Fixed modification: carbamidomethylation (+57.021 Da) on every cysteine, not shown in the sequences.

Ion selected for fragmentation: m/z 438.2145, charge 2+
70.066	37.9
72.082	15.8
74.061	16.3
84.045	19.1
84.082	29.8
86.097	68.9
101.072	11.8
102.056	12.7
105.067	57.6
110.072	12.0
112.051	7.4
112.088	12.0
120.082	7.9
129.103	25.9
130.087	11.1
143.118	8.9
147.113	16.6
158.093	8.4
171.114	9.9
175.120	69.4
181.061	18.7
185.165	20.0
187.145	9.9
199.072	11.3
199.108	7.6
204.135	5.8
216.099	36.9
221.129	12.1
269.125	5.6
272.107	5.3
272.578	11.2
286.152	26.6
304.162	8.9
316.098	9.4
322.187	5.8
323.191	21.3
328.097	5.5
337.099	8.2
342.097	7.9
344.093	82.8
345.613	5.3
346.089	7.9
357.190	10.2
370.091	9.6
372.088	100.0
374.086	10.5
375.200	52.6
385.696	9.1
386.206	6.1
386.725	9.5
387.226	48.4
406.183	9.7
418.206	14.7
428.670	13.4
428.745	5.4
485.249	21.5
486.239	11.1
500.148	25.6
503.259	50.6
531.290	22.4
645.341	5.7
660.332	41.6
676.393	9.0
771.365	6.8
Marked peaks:
175.120	y1
304.162	y2
418.206	y3
531.290	y4
660.332	y5
216.099	b2
158.093	y1-NH3
286.152	y2-H2O
771.365	y6-NH3
385.696	y6-H2O²⁺
199.072	b2-NH3
84.045	immonium E-H2O
86.097	immonium L/I
101.072	immonium Q
102.056	immonium E
112.088	immonium R-NH3
Call: SQELNER 0.99
PTMs: none
Share of listed intensity explained: 30%
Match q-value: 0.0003
Species: Homo sapiens
Precursor neutral mass: 874.414 Da
Order not shown by the fragments: S1-Q2

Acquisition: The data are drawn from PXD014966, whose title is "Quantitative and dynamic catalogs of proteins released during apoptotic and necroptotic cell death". Source species: Homo sapiens. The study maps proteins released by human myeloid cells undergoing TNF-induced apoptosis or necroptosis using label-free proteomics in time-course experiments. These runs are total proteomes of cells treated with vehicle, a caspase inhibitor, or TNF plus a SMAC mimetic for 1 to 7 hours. Urea denaturation and sonication, DTT reduction, iodoacetamide alkylation, LysC/trypsin overnight digestion, C18 StageTip cleanup; label-free LC-MS/MS on Orbitrap instruments. Conditions of this sample: time: 1 h; method: label-free. The protein sample was treated with trypsin for digestion. MS/MS fragmentation: HCD.